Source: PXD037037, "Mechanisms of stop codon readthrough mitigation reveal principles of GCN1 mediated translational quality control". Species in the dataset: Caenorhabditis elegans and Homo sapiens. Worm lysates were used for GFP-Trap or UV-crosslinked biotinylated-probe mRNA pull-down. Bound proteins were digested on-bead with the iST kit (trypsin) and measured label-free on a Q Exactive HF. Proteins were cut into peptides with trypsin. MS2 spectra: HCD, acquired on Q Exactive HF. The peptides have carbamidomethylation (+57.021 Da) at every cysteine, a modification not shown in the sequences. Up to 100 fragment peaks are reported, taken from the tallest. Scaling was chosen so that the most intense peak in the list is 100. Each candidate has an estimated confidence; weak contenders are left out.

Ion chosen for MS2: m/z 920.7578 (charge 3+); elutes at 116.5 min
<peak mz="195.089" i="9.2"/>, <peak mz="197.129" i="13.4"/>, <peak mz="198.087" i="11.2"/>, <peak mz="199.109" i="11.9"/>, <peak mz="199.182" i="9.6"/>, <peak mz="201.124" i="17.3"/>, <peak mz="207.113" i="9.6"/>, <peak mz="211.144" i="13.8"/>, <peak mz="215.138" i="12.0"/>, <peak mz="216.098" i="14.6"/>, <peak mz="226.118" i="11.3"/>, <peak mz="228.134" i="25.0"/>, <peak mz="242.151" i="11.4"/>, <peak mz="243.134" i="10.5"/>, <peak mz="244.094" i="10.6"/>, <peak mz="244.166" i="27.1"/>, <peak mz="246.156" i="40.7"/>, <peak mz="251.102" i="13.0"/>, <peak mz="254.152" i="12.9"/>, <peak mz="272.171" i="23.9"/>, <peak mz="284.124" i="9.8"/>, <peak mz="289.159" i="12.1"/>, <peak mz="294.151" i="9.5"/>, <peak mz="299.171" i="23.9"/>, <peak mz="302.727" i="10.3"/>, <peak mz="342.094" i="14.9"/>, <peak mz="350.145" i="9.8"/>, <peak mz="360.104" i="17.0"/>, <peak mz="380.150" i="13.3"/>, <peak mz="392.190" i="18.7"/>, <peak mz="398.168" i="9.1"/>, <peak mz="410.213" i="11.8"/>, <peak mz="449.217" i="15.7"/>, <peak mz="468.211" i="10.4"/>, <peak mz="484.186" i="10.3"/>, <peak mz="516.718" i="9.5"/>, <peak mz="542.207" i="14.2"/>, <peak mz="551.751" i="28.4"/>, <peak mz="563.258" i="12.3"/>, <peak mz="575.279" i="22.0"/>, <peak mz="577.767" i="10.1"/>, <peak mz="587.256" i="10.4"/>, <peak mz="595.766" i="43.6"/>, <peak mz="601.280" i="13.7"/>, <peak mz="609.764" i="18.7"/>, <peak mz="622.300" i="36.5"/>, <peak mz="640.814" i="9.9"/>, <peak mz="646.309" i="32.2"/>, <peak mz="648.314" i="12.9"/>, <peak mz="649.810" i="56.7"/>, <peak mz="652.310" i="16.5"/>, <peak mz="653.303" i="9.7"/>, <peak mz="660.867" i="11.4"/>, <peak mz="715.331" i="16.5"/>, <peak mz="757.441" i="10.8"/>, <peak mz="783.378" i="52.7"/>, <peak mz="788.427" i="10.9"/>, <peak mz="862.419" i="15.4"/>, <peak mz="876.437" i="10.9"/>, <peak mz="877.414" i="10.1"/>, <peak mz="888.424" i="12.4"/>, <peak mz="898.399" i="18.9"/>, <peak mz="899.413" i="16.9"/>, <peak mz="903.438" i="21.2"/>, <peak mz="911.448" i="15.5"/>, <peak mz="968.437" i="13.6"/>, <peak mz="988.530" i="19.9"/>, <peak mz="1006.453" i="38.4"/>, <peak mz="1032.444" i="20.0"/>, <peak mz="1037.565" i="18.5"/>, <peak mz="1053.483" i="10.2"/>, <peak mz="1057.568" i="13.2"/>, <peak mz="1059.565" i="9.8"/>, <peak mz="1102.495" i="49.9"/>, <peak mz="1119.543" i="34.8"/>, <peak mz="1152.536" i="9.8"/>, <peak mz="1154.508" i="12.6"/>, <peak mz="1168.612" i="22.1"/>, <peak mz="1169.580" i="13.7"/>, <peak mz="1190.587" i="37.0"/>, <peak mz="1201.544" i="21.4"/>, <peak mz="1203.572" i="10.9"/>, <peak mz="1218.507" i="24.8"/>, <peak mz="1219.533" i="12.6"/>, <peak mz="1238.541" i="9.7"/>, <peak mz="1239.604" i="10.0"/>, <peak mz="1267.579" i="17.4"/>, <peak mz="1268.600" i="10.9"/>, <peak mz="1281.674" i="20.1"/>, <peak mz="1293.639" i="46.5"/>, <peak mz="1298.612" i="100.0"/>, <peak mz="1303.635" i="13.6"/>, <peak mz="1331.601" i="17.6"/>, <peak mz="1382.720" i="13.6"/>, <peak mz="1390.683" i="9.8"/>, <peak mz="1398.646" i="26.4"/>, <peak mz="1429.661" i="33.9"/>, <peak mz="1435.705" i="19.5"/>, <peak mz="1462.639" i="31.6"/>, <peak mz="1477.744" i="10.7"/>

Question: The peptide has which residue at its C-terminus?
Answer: R (arginine).

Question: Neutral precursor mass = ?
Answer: It comes to 2759.252 Da, via (m/z − 1.00728) × 3.

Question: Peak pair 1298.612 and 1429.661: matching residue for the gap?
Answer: Between the peaks lies a gap of 131.049, matching methionine (M), for which the residue mass is 131.040.

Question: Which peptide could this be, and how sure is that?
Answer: LNQEEM(ox)RDWIMPVGFDHAEAEAR 99%

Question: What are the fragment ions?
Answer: 246.156 [y2]; 575.279 [y5]; 646.309 [y6]; 783.378 [y7]; 392.190 [y7^2]; 898.399 [y8]; 1102.495 [y10]; 551.751 [y10^2]; 1201.544 [y11]; 601.280 [y11^2]; 1298.612 [y12]; 649.810 [y12^2]; 1429.661 [y13]; 715.331 [y13^2]; 228.134 [b2]; 1032.444 [b8]; 516.718 [b8^2]; 1218.507 [b9]; 609.764 [b9^2]; 1331.601 [b10]; 1462.639 [b11]; 640.814 [y12-18^2]; 468.211 [b4-17]; 899.413 [b7-18]; 968.437 [b8-64]; 1398.646 [b11-64]; 254.152 [int(PVG)]; 653.303 [int(PVGFDH)]

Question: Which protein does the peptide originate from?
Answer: Reticulocalbin-3 (calu-1, G5EBH7, Caenorhabditis elegans), residues 246 to 268.